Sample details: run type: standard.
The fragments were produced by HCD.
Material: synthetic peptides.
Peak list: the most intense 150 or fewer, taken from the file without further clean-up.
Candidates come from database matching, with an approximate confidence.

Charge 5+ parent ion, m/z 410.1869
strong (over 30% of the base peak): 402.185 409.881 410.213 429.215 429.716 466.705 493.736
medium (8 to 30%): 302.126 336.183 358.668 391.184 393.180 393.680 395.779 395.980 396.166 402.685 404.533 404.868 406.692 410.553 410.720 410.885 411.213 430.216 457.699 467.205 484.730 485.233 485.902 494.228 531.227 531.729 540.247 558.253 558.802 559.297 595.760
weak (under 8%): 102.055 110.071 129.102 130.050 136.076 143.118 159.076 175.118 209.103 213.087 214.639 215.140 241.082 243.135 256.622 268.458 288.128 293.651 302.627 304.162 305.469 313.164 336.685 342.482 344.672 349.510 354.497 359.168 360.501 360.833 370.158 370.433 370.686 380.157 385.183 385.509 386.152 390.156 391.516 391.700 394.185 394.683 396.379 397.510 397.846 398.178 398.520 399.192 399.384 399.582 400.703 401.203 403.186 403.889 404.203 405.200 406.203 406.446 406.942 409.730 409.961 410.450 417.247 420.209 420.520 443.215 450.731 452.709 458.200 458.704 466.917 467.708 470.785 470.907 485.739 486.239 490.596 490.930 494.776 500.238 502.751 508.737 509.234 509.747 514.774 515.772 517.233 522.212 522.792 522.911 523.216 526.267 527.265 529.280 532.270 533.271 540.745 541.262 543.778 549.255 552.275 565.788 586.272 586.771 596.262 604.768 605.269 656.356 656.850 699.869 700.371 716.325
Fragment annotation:
175.118 → y1 +R
214.639 → y3^2 +RP
336.183 → y5^2 +QD
400.703 → y6^2 +E
429.215 → y7^2 +G
493.736 → y8^2 +E
558.253 → y9^2 +E
209.103 → b2 +HA
443.215 → b4 +PH
302.126 → b5^2 +C(+57.02)
716.325 → b6 +L
358.668 → b6^2
402.185 → b7^2 +S
268.458 → b7^3
466.705 → b8^2 +E
531.227 → b9^2 +E
526.267 → y4-NH3
391.700 → y6-H2O^2
420.209 → y7-H2O^2
484.730 → y8-H2O^2
549.255 → y9-H2O^2
393.180 → b7-H2O^2
457.699 → b8-H2O^2
102.055 → imm E
110.071 → imm H
302.627 → b5^2+i
336.685 → y5^2+i
359.168 → b6^2+i
393.680 → b7-H2O^2+i
394.185 → b7-H2O^2+2i
394.683 → b7-H2O^2+3i
401.203 → y6^2+i
402.685 → b7^2+i
403.186 → b7^2+2i
429.716 → y7^2+i
430.216 → y7^2+2i
458.200 → b8-H2O^2+i
458.704 → b8-H2O^2+2i
467.205 → b8^2+i
467.708 → b8^2+2i
485.233 → y8-H2O^2+i
485.739 → y8-H2O^2+2i
486.239 → y8-H2O^2+3i
531.729 → b9^2+i
First choice: HAPHC(+57.02)LSEEEGEQDRPR, high, 99%
PTMs: carbamidomethylation on C5
Calculated mass: 2045.8973 Da
Intensity explained: 45%
Neutral mass: 2045.898 Da